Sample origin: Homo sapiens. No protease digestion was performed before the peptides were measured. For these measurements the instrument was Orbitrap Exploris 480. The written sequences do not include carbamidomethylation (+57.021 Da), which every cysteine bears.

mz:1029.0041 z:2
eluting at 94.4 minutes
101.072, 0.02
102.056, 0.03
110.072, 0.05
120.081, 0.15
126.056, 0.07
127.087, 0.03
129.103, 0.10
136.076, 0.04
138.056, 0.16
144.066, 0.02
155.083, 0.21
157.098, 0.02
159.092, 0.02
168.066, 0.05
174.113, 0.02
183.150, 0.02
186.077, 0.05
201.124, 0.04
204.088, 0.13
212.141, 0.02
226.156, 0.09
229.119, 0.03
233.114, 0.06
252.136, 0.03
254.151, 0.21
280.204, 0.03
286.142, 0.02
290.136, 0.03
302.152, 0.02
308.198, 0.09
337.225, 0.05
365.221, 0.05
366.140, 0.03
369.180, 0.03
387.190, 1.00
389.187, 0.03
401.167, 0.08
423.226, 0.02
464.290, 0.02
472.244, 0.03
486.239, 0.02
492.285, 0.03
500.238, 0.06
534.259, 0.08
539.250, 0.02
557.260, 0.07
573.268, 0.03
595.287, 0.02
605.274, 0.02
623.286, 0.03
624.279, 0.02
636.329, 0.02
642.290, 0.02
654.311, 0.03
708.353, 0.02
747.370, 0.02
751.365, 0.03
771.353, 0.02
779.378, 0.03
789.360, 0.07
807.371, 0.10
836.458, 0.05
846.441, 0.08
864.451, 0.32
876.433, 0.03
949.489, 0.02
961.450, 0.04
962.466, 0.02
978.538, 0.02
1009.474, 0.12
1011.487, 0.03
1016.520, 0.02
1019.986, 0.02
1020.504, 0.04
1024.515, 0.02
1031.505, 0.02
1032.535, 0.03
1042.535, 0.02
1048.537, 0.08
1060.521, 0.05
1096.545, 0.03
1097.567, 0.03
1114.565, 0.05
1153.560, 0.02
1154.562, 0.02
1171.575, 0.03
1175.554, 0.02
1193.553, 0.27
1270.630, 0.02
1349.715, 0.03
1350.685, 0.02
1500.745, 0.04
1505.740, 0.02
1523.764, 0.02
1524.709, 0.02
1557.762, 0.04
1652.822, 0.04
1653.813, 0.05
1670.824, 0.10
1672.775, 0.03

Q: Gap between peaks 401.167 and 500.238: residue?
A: The match is valine (V): gap 99.071, residue mass 99.068.

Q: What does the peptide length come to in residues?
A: It contains 21 residues.

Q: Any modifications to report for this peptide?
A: No reportable modification.

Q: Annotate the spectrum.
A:
120.081 Imm-F
127.087 internal GP-CO
129.103 internal VG-CO
155.083 internal GP
157.098 internal VG
201.124 a(2)+
229.119 b(2)+
233.114 y(2)+
252.136 internal GPP
254.151 internal VGP
286.142 b(3)+
290.136 y(3)+
302.152 internal PGF
308.198 internal PPI
365.221 internal GPPI
369.180 y(4)-H2O+
387.190 y(4)+
389.187 internal SPGF
401.167 b(4)+
472.244 a(5)+
486.239 internal PSPGF
492.285 internal PPIPS
500.238 b(5)+
534.259 y(5)+
539.250 b(6)-H2O+
557.260 b(6)+
573.268 internal PSPGFS
623.286 internal PGFSSF
654.311 b(7)+
751.365 b(8)+
836.458 a(9)+
846.441 b(9)-H2O+
864.451 b(9)+
1009.474 y(10)+
1048.537 b(11)+
1193.553 y(12)+
1500.745 y(15)+
1505.740 b(16)-H2O+
1557.762 y(16)+
1670.824 b(17)+

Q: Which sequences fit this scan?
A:
#1 DLGDVGPPIPSPGFSSFPGVD - 99%

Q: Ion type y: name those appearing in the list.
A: y2, y3, y4, y5, y10, y12, y15 and y16.

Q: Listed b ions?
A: b2, b3, b4, b5, b6, b7, b8, b9, b11 and b17.

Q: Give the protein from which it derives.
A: Olfactomedin-4 (OLFM4, Q6UX06), residues 21 to 41.

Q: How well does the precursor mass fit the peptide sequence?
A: The calculated value is m/z 1028.9967, and the resulting error is +7.1 ppm.